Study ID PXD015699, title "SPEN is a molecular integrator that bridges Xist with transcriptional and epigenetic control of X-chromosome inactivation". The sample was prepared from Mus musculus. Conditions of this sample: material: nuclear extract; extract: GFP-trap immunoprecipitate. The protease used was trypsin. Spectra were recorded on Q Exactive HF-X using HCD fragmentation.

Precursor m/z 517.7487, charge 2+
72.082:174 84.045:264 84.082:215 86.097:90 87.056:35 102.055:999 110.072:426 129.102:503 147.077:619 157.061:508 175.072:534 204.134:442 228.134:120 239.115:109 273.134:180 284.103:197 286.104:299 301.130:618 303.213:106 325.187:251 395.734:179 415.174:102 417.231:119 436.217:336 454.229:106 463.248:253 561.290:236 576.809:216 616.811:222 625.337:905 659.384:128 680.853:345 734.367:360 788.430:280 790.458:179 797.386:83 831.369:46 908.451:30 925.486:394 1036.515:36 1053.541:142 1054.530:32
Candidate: YHNLSTDGK (prob. 98%)
Monoisotopic mass: 1033.4829 Da
Error: -0.0 ppm
Intensity explained: 29%
Species: Mus musculus
Observed mass: 1033.483 Da
Fragment annotation: y2+ 204.134 | y7+ 734.367 | y8++ 436.217 | b2+ 301.130 | b3+ 415.174 | b7+ 831.369 | y1-H2O+ 129.102 | a2+ 273.134 | immonium K-NH3 84.082 | immonium L/I 86.097 | immonium N 87.056 | immonium H 110.072
Another precursor seems to contribute: SSEPVQHEENIRK (3+, m/z 518.26): b2+ 175.072 | y2+ 303.213 | y5+ 659.384 | y6+ 788.430 | y7+ 925.486 | y8+ 1053.541